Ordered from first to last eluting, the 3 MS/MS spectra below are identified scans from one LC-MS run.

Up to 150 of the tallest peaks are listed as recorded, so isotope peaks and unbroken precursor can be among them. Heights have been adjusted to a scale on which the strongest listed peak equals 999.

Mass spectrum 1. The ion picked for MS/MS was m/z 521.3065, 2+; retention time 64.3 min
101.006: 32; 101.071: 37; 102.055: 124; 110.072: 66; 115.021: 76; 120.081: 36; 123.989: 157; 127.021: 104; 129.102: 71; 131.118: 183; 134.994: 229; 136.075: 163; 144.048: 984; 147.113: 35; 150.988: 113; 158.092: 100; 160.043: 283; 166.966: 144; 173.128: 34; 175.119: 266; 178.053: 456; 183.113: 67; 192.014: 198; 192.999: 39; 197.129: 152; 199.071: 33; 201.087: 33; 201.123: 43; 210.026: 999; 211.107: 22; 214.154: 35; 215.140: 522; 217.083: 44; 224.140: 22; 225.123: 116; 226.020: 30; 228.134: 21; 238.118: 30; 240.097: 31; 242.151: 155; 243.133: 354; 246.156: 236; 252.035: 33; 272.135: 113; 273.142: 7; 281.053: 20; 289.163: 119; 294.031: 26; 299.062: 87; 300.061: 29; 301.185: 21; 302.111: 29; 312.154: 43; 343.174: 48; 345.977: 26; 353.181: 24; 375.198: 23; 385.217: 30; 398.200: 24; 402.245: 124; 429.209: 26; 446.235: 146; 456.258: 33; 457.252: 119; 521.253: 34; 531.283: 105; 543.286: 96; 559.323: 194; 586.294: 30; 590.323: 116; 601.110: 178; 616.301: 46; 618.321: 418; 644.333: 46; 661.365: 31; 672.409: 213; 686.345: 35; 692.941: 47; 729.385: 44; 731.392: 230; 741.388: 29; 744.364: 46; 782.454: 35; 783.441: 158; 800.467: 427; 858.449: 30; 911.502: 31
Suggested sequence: LQQLLAEAR (confidence 99%)
Fragment assignments: [(175.119, "y1"), (246.156, "y2"), (375.198, "y3"), (446.235, "y4"), (559.323, "y5"), (672.409, "y6"), (800.467, "y7"), (242.151, "b2"), (158.092, "y1-NH3"), (429.209, "y4-NH3"), (782.454, "y7-H2O"), (783.441, "y7-NH3"), (911.502, "y8-NH3"), (456.258, "y8-NH3++"), (224.140, "b2-H2O"), (225.123, "b2-NH3"), (353.181, "b3-NH3"), (214.154, "a2"), (101.071, "imm(Q)"), (102.055, "imm(E)")]

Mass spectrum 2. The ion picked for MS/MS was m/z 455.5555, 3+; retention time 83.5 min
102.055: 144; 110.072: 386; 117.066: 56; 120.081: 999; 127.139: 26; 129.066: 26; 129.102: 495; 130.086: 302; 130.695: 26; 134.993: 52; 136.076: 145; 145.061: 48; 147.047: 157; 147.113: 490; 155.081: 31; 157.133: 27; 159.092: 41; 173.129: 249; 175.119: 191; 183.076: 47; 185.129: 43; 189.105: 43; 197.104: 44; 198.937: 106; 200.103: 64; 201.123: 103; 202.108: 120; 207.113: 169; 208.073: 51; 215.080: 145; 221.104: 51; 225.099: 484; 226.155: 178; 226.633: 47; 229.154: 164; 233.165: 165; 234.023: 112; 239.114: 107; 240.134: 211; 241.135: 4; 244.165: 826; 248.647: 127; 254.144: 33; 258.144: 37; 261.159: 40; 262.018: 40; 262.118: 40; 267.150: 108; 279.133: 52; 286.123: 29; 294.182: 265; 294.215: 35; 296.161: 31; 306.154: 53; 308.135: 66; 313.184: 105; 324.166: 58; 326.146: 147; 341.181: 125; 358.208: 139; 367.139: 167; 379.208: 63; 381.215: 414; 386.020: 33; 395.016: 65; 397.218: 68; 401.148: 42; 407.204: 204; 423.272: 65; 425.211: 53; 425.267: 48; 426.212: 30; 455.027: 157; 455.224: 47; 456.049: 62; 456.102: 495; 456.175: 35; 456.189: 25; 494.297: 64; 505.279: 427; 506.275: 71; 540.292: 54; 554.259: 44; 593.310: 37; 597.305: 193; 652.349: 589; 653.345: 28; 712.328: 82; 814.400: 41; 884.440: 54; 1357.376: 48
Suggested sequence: VSHTVEDCLSFK (confidence 90%)
Taxon: Bos taurus
Fragment assignments: [(147.113, "y1"), (294.182, "y2"), (381.215, "y3"), (494.297, "y4"), (597.305, "y5"), (712.328, "y6"), (324.166, "b3"), (425.211, "b4"), (129.102, "y1-H2O"), (130.086, "y1-NH3"), (306.154, "b3-H2O"), (407.204, "b4-H2O"), (506.275, "b5-H2O"), (397.218, "a4"), (308.135, "int. SHT-H2O"), (326.146, "int. SHT"), (102.055, "imm(E)"), (110.072, "imm(H)"), (120.081, "imm(F)"), (426.212, "b4 isotope")]

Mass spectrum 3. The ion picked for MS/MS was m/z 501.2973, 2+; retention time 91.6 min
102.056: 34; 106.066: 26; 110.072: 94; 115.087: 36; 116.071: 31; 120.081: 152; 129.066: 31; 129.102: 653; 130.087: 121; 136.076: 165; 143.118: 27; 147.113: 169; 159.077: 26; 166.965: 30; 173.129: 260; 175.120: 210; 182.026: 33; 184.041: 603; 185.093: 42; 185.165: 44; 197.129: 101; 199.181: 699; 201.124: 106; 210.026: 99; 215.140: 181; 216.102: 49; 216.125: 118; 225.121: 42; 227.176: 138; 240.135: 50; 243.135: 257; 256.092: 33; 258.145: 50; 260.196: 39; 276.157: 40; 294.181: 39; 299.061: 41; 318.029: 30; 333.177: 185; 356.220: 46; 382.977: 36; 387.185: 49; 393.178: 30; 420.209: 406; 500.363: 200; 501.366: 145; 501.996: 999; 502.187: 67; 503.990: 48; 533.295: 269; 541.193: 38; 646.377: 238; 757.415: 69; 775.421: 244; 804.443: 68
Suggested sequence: LLEILSGEK (confidence 99%)
Fragment assignments: [(147.113, "y1"), (276.157, "y2"), (333.177, "y3"), (420.209, "y4"), (533.295, "y5"), (646.377, "y6"), (775.421, "y7"), (227.176, "b2"), (356.220, "b3"), (129.102, "y1-H2O"), (130.087, "y1-NH3"), (258.145, "y2-H2O"), (757.415, "y7-H2O"), (199.181, "a2"), (173.129, "int. LS-CO"), (201.124, "int. LS"), (215.140, "int. LE-CO"), (243.135, "int. LE"), (387.185, "int. LSGE"), (102.056, "imm(E)")]

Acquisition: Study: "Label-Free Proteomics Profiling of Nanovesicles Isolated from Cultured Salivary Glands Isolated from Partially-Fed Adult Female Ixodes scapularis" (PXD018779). Taxonomy: Ixodes scapularis. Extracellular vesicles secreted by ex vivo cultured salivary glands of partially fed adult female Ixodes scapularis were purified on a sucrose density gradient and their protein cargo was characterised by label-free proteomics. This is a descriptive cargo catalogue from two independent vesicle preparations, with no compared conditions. Recorded for this sample: material: salivary gland extracellular vesicles; time: partially fed adult female, 24 hours ex vivo culture; medium: L15C300 vesicle-free medium; extract: sucrose gradient vesicle fraction. The proteins underwent trypsin digestion. Instrument for these spectra: Q Exactive HF.